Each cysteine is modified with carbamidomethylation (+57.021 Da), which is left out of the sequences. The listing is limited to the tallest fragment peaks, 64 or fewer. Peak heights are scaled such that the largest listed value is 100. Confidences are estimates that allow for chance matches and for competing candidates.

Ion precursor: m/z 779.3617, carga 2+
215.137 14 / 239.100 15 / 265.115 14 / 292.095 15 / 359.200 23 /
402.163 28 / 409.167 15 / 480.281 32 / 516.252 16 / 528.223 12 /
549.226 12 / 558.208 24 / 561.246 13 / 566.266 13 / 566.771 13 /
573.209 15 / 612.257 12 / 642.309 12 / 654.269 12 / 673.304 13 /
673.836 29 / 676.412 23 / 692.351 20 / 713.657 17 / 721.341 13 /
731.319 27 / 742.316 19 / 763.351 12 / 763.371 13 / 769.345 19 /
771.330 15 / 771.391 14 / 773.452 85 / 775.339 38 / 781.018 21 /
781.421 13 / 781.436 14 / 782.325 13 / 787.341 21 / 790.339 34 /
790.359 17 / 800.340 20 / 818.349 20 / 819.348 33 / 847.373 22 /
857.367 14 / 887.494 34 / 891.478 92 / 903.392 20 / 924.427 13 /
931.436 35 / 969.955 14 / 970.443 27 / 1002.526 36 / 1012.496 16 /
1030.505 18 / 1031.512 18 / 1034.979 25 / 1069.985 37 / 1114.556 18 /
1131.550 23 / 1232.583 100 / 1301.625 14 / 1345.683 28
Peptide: LVTSPCCIVTSTYG
Assignment confidence: 80%
Observed mass: 1556.709 Da
Marked peaks: y2 239.100 | y4-H2O 409.167 | b5-H2O 480.281 | y5 528.223 | a7 790.359 | b7-H2O 800.340 | b7 818.349 | b8 931.436 | b9-H2O 1012.496 | b9 1030.505 | b9 13C 1031.512 | b10 1131.550 | b12-H2O 1301.625

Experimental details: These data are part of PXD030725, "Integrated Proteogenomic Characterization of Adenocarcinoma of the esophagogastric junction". The sample originates from Homo sapiens. Recorded for this sample: material: esophagogastric junction tissue. The proteins underwent trypsin digestion. Data were collected on autoflex.